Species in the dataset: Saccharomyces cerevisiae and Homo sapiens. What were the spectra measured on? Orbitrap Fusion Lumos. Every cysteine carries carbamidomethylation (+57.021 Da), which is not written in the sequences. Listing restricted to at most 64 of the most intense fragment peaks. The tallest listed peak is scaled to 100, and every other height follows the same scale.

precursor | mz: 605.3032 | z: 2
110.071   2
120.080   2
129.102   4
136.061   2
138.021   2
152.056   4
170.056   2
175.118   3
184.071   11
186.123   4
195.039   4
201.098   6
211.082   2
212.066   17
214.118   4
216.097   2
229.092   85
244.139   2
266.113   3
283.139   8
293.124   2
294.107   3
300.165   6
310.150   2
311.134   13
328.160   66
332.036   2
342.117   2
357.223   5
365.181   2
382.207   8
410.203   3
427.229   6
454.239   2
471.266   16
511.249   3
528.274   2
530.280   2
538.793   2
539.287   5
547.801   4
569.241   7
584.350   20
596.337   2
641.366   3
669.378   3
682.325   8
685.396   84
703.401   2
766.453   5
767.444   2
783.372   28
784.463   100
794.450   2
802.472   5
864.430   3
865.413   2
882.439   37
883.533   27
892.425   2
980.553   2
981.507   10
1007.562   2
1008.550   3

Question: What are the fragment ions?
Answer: 175.118 (y1 +R), 342.117 (y2 +S(+79.97)), 569.241 (y4 +NI), 682.325 (y5 +L), 783.372 (y6 +T), 882.439 (y7 +V), 981.507 (y8 +V), 229.092 (b2 +NN), 328.160 (b3 +V), 427.229 (b4 +V), 528.274 (b5 +T), 244.139 (y2-H3PO4), 357.223 (y3-H3PO4), 471.266 (y4-H3PO4), 584.350 (y5-H3PO4), 685.396 (y6-H3PO4), 784.463 (y7-H3PO4), 864.430 (y7-H2O), 865.413 (y7-NH3), 883.533 (y8-H3PO4), 211.082 (b2-H2O), 212.066 (b2-NH3), 310.150 (b3-H2O), 311.134 (b3-NH3), 410.203 (b4-NH3), 511.249 (b5-NH3), 201.098 (a2), 300.165 (a3), 186.123 (int(NV-CO)), 214.118 (int(NV))

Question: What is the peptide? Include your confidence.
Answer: NNVVTLNIS(+79.97)R (0.99)